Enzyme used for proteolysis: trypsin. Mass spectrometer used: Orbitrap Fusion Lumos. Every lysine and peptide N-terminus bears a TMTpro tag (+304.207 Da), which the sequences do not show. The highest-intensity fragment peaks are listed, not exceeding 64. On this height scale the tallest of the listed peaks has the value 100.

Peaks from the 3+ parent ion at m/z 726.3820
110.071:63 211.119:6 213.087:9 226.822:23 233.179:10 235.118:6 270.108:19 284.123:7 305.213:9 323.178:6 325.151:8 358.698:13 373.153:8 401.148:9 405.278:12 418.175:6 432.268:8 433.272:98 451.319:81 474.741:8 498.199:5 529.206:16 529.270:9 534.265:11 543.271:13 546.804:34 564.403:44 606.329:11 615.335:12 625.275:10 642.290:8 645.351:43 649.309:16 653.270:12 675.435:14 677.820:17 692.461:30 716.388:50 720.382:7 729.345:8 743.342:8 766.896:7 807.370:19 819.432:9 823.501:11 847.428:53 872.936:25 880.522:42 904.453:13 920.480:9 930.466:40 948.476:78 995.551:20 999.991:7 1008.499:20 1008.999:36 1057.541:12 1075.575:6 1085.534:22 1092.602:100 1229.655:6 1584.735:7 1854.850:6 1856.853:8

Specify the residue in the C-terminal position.
Lysine, K.

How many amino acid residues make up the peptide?
14 residues in total.

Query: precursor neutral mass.
2176.124 Da. Working: subtract the proton mass 1.00728 from the m/z, then multiply by 3.

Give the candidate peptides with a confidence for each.
1. QPDAMTHPDGMQIK: 0.99

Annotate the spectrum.
110.071 imm(H) | 213.087 int PD | 235.118 int HP | 270.108 int PDG | 284.123 int PDA | 305.213 intact tag | 401.148 int PDGM | 405.278 a1 | 433.272 b1 | 451.319 y1 | 529.206 int PDGMQ | 534.265 b7-H2O^2+ | 543.271 b7^2+ | 546.804 y7^2+ | 564.403 y2 | 606.329 y8-H2O^2+ | 615.335 y8^2+ | 642.290 int PDGMQI | 645.351 b3 | 649.309 b9^2+ | 653.270 int PDAMTH | 675.435 y3-NH3 | 677.820 b10^2+ | 692.461 y3 | 716.388 b4 | 720.382 parent-H2O^3+ | 743.342 b11^2+ | 766.896 y11^2+ | 807.370 b12^2+ | 819.432 a5 | 823.501 y4 | 847.428 b5 | 872.936 y13^2+ | 880.522 y5 | 920.480 a6 | 930.466 b6-H2O | 948.476 b6 | 995.551 y6 | 1057.541 a7 | 1075.575 y7-NH3 | 1085.534 b7 | 1092.602 y7 | 1229.655 y8

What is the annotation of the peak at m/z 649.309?
The peak at m/z 649.309 belongs to b9^2+, i.e. the first 9 residues (QPDAMTHPD), charge 2+.